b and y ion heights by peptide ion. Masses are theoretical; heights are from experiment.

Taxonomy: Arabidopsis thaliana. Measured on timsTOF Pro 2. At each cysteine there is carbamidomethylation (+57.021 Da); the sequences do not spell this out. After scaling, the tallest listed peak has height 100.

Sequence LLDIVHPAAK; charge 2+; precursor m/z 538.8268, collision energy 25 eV
289.187/55 "y3"
342.202/49 "b3"
386.240/47 "y4"
455.286/50 "b4"
523.299/56 "y5"
554.355/30 "b5"
622.367/77 "y6"
735.451/89 "y7"
850.478/100 "y8"
859.504/32 "b8"
963.562/79 "y9"

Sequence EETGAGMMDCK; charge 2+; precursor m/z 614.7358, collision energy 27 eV
259.092/22 "b2"
307.143/39 "y2"
422.170/83 "y3"
488.199/80 "b5"
553.211/62 "y4"
676.261/22 "b7"
684.251/43 "y5"
741.273/100 "y6"
812.310/30 "y7"
869.331/39 "y8"
970.379/29 "y9"
1099.422/23 "y10"

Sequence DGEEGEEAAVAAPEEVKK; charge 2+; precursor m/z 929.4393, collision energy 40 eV
374.276/36 "y3"
617.205/61 "b6"
729.414/6 "y6"
746.247/61 "b7"
800.451/87 "y7"
817.285/100 "b8"
871.488/27 "y8"
888.322/61 "b9"
987.390/5 "b10"
1058.427/39 "b11"
1112.631/65 "y11"
1241.674/17 "y12"
1370.716/40 "y13"

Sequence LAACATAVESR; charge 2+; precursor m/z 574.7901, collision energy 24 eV
391.194/84 "y3"
487.233/88 "b5"
490.262/88 "y4"
561.299/75 "y5"
659.318/16 "b7"
662.347/100 "y6"
733.384/54 "y7"
887.429/62 "b9"
893.415/50 "y8"
964.452/47 "y9"
974.461/84 "b10"

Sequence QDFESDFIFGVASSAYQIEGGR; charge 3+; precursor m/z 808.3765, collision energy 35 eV
531.289/44 "y5"
659.347/49 "y6"
822.410/100 "y7"
869.331/26 "b7"
893.448/48 "y8"
980.480/61 "y9"
982.415/66 "b8"
1067.512/58 "y10"
1138.549/7 "y11"
1186.505/64 "b10"
1237.617/53 "y12"
1356.611/36 "b12"
1554.791/49 "y15"

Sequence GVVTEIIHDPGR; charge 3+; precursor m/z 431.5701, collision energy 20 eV
291.143/97 "y5^2+"
329.193/81 "y3"
444.220/66 "y4"
519.272/100 "y9^2+"
568.807/81 "y10^2+"
581.279/75 "y5"
807.447/58 "y7"

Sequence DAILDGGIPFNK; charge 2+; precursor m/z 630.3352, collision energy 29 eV
300.155/100 "b3"
505.277/88 "y4"
528.266/72 "b5"
675.382/19 "y6"
732.404/72 "y7"
847.431/89 "y8"
960.515/57 "y9"

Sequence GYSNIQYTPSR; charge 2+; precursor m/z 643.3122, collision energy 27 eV
359.204/98 "y3"
460.251/100 "y4"
623.315/22 "y5"
751.373/83 "y6"
1065.532/61 "y9"

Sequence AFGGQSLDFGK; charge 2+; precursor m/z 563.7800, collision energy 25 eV
219.113/36 "b2"
351.203/78 "y3"
466.230/41 "y4"
579.314/56 "y5"
661.330/75 "b7"
666.346/38 "y6"
794.404/59 "y7"
851.426/100 "y8"
908.447/69 "y9"
923.426/85 "b9"

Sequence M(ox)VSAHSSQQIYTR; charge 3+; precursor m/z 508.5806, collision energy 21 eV
247.111/74 "b2"
276.167/38 "y2"
439.230/87 "y3"
552.314/74 "y4"
560.281/100 "y9^2+"
639.315/91 "y11^2+"
680.373/18 "y5"
688.849/55 "y12^2+"
982.495/82 "y8"